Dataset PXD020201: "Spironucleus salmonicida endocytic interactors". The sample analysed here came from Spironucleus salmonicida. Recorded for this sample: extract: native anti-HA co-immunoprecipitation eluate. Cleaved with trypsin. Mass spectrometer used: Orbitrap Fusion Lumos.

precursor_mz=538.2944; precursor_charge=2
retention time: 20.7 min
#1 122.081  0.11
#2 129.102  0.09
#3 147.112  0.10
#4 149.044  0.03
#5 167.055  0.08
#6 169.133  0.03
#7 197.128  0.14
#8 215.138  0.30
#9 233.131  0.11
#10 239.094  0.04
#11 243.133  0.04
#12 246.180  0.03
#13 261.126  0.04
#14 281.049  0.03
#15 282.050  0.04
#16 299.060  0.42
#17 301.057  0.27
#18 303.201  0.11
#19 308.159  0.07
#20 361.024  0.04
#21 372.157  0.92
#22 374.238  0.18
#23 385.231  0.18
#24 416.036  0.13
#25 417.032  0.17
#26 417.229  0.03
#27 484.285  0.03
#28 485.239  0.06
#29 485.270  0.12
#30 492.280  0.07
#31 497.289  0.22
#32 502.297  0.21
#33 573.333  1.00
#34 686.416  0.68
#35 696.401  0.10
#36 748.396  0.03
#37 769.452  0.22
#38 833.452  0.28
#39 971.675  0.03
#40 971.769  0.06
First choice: EIM[Oxidation]IAQAGVK (prob. 0.99)
Modified residues: oxidation on M3
Monoisotopic mass: 1074.5743 Da
Precursor mass error: -0.1 ppm
Share of listed intensity explained: 69%
Protein's organism: Spironucleus salmonicida
Observed mass: 1074.574 Da
Order taken from the database: E1-I2
Peak identities: y1 (147.11), y2 (246.18), y3 (303.20), y4 (374.24), y5 (502.30), y6 (573.33), y7 (686.42), y8 (833.45), y8²⁺ (417.23), b2 (243.13), y1-H2O (129.10), y5-NH3 (485.27), y8-CH4SO (769.45), y8-CH4SO²⁺ (385.23), b3-H2O (372.16), b4-H2O (485.24), a2 (215.14), internal-IM[Oxidation]-CO (233.13), internal-IM[Oxidation] (261.13)